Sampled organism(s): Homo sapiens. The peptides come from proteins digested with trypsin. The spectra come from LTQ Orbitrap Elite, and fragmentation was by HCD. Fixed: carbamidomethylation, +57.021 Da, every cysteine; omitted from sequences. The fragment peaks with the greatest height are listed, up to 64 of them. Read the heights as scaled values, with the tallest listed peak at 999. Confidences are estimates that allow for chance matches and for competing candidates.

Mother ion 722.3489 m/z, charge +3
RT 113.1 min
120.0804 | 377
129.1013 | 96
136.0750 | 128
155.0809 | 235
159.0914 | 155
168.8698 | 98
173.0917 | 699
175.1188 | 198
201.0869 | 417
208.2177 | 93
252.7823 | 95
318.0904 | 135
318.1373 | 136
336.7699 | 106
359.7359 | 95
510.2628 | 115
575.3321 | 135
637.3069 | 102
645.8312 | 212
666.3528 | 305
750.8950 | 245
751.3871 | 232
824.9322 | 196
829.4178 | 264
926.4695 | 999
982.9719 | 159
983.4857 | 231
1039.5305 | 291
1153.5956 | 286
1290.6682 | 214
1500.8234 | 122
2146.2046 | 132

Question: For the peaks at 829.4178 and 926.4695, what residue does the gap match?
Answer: Subtraction gives 97.0517, which matches the residue mass of proline (P) (97.0528).

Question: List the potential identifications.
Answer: AEDSDFPIHNLPYGVFSTR
Conf.: very strong
Alternatives: none in contention

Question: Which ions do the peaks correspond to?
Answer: Imm-F 120.0804; Imm-Y 136.0750; a2 173.0917; y1 175.1188; b2 201.0869; int. DSD 318.0904; y4 510.2628; int. PIHNL 575.3321; y11(2+) 645.8312; y6 666.3528; y13(2+) 750.8950; y7 829.4178; y8 926.4695; y17(2+) 982.9719; y10 1153.5956; y11 1290.6682

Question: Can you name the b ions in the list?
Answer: b2.